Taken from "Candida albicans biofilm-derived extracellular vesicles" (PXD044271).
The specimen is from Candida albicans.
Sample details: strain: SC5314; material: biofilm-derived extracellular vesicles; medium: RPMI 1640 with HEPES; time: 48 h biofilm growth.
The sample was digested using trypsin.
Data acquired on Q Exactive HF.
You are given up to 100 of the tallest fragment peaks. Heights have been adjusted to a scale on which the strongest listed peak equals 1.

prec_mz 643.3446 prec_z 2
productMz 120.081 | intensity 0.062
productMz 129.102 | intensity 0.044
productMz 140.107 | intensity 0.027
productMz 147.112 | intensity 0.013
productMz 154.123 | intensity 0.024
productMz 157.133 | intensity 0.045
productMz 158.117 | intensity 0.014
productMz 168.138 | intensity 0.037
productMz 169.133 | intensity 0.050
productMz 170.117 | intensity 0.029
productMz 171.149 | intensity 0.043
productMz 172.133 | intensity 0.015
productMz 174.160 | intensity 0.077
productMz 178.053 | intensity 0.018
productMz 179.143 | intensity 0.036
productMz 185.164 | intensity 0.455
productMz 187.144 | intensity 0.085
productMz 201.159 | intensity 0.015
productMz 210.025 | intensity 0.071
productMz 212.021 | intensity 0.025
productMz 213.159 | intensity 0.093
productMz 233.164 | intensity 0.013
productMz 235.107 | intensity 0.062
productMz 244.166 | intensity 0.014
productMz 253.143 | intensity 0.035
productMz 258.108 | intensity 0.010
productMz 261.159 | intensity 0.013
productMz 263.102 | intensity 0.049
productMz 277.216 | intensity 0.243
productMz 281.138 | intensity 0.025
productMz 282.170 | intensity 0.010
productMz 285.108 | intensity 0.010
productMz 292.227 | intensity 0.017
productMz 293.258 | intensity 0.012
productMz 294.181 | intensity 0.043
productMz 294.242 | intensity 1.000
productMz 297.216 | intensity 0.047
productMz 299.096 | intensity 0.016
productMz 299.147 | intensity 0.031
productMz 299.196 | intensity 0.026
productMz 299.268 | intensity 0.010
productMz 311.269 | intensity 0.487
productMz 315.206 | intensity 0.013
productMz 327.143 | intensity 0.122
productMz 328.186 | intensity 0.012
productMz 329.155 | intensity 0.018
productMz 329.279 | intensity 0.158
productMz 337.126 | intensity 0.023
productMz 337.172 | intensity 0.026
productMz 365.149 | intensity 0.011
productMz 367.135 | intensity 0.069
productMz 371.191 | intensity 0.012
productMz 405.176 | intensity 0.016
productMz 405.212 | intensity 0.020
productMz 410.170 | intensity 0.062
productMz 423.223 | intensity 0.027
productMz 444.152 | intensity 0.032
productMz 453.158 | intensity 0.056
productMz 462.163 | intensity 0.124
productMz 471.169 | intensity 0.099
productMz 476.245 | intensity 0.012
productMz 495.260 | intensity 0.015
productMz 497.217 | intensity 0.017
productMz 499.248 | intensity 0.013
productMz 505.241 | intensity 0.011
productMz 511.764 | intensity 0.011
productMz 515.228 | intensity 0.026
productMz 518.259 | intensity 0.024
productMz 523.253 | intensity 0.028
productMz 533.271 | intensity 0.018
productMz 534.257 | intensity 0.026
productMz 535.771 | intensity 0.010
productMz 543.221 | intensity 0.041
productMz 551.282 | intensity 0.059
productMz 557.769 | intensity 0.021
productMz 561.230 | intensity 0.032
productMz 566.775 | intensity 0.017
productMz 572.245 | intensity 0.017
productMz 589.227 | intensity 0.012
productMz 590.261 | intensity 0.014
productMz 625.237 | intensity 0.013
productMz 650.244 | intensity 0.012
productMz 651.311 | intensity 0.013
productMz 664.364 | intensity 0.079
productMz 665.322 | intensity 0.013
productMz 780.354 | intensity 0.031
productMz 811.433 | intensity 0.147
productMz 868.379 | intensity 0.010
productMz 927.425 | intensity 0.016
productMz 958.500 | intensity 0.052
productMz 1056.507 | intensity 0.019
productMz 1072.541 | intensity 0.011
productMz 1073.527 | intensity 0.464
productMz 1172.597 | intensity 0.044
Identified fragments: F immonium 120.08; y1-18 129.10; y1 147.11; a2 185.16; b2 213.16; y2 294.18; b3 328.19; IQE internal 371.19; QEF internal 405.18; y3-18 405.21; N(deam)FF internal 410.17; y3 423.22; FIQE internal 518.26; N(deam)FFI internal 523.25; y4-18 533.27; y4-17 534.26; y4 551.28; y5 664.36; y6 811.43; y7 958.50; y8-17 1056.51; y8 1073.53; y9 1172.60
Proposed peptide: LVN(deam)FFIQEFK, 99%
Mods: deamidation on N3
Elemental formula: C64H92N12O16
Calculated mass: 1284.6754 Da
Mass error: -0.6 ppm
Bond coverage: 9 of 9
Measured neutral mass: 1284.675 Da
Order not shown by the fragments: none